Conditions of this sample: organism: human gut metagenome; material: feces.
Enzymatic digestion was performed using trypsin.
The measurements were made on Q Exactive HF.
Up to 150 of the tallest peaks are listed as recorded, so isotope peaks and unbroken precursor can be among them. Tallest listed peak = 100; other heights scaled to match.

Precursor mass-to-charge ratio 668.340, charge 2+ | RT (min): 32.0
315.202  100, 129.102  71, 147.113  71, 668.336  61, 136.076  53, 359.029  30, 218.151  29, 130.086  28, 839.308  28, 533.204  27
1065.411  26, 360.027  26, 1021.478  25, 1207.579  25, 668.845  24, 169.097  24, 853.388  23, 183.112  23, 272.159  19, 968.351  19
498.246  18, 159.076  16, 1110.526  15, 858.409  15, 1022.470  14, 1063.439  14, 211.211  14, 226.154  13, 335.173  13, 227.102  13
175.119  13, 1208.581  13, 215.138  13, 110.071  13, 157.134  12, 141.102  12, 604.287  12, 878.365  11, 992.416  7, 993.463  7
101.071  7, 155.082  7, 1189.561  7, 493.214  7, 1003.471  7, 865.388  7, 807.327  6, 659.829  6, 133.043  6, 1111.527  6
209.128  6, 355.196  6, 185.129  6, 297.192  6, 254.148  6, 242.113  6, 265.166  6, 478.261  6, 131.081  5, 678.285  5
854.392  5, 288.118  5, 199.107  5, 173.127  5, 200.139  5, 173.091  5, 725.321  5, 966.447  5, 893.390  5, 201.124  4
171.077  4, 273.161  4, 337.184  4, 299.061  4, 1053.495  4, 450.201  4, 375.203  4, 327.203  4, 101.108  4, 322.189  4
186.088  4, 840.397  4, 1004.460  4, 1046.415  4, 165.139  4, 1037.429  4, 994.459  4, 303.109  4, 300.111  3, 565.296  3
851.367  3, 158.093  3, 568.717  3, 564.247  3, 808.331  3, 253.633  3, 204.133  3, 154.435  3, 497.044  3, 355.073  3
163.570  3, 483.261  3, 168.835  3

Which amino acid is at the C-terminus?
Lysine, i.e. K.

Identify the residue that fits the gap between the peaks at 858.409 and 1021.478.
The gap is 163.069, which matches tyrosine (Y), residue mass 163.063.

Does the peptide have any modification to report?
Yes - carbamidomethylation on C8.

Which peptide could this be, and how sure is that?
1. KPGSIGAC(cam)SYPAK - very high, 99%

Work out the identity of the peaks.
101.108 (a1); 129.102 (y1-18); 130.086 (y1-17); 133.043 (C(cam) immonium); 136.076 (Y immonium); 141.102 (PA-28 internal); 147.113 (y1); 155.082 (PG internal); 169.097 (PA internal); 200.139 (y2-18); 201.124 (y2-17); 209.128 (b2-17); 218.151 (y2); 226.154 (b2); 242.113 (PGS internal); 265.166 (b3-18); 297.192 (y3-18); 315.202 (y3); 355.196 (PGSI internal); 478.261 (y4); 565.296 (y5); 604.287 (y12^2+); 659.829 (prec-17^2+); 668.336 (prec^2+); 725.321 (y6); 840.397 (b9-18); 853.388 (y8); 854.392 (y8 isotope); 858.409 (b9); 1003.471 (b10-18); 1004.460 (b10-17); 1021.478 (b10); 1053.495 (y10); 1110.526 (y11); 1111.527 (y11 isotope); 1189.561 (b12); 1207.579 (y12); 1208.581 (y12 isotope)

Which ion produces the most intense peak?
Identity of m/z 315.202: y3 - the last 3 residues (PAK), charge 1+.

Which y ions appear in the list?
y1, y2, y3, y4, y5, y6, y8, y10, y11 and y12.